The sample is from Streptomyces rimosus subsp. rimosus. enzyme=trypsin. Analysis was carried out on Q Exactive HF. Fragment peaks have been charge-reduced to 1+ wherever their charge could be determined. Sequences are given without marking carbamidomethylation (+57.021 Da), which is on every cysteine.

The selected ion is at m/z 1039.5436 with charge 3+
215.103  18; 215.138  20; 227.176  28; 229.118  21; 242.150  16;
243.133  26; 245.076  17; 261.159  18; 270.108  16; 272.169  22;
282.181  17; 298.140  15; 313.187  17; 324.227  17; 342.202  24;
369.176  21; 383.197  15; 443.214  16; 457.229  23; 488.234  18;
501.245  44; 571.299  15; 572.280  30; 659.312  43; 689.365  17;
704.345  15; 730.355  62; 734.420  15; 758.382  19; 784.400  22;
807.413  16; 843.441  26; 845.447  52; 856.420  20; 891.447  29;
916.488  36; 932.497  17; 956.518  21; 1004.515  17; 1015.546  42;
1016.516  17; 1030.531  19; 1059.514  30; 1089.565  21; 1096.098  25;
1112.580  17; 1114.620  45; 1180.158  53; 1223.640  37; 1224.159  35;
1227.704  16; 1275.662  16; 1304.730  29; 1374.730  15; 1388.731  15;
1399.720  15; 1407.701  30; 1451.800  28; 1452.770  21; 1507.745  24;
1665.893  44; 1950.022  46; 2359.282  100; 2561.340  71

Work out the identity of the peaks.
y7: 689.365
y9: 845.447
y10: 916.488
y11: 1015.546
y12: 1114.620
y13: 1227.704
y15: 1451.800
y17: 1665.893
y20: 1950.022
y22²⁺: 1096.098
y24: 2359.282
y24²⁺: 1180.158
y25²⁺: 1223.640
y26: 2561.340
b2: 227.176
b3: 342.202
b4: 457.229
internal-DV: 215.103
internal-LD: 229.118
internal-LQ: 242.150
internal-PAL: 282.181
internal-ALQ: 313.187
internal-LDDV: 443.214

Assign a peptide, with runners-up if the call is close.
- LLDDVDSPALQANVDVSHLVVAGVAASEVGR: 0.99

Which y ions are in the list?
y7, y9, y10, y11, y12, y13, y15, y17, y20, y22, y24, y25 and y26.

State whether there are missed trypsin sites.
There are none.